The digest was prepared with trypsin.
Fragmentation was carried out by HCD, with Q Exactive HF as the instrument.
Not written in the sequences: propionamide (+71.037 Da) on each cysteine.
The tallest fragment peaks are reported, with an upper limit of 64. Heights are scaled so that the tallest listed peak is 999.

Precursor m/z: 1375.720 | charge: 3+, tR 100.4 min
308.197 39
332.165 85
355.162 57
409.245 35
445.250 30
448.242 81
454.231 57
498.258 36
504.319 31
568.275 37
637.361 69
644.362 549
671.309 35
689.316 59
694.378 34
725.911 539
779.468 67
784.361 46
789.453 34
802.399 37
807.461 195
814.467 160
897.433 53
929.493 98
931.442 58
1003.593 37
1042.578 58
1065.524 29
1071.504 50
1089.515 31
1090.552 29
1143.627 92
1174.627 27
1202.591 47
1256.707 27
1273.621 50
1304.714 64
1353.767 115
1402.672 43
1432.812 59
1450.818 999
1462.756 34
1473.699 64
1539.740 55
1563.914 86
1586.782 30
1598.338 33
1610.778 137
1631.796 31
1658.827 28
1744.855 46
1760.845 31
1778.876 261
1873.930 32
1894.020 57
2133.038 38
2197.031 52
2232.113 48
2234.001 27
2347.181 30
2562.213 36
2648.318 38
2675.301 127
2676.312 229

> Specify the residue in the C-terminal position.
K = lysine.

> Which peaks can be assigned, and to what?
internal LPP (308.197), b3 (332.165), internal PQE (355.162), internal PPLT (409.245), b4 (445.250), y4 (448.242), internal PQEV (454.231), internal PVSVD (498.258), internal PQEVN (568.275), internal PPLTID (637.361), y6 (644.362), b6-H2O (671.309), b6 (689.316), y14++ (725.911), b7 (802.399), y8 (814.467), y9 (929.493), b8 (931.442), y10 (1042.578), b10-H2O (1071.504), b10 (1089.515), y11 (1143.627), b11 (1202.591), y12 (1256.707), b12 (1273.621), y13 (1353.767), b13 (1402.672), y14-H2O (1432.812), y14 (1450.818), b14 (1539.740), y15 (1563.914), b15 (1610.778), b17-H2O (1760.845), b17 (1778.876), b36-H2O++ (1873.930), y18 (1894.020), b20 (2133.038), b21 (2232.113), b24 (2562.213), b25 (2675.301), b25 iso1 (2676.312)

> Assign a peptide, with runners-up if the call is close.
SMILEDLESALAEHAPAPQEVNSELPPLTIDGIPVSVDK
Posterior probability: 0.90
Also possible: none close

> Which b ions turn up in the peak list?
b3, b4, b6, b7, b8, b10, b11, b12, b13, b14, b15, b17, b20, b21, b24 and b25.

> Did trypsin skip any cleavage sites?
Zero.

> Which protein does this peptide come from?
Nuclear respiratory factor 1 (NRF1, Q16656), residues 161 to 199.

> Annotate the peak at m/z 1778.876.
What appears at m/z 1778.876 is b17, namely the first 17 residues (SMILEDLESALAEHAPA), charge 1+.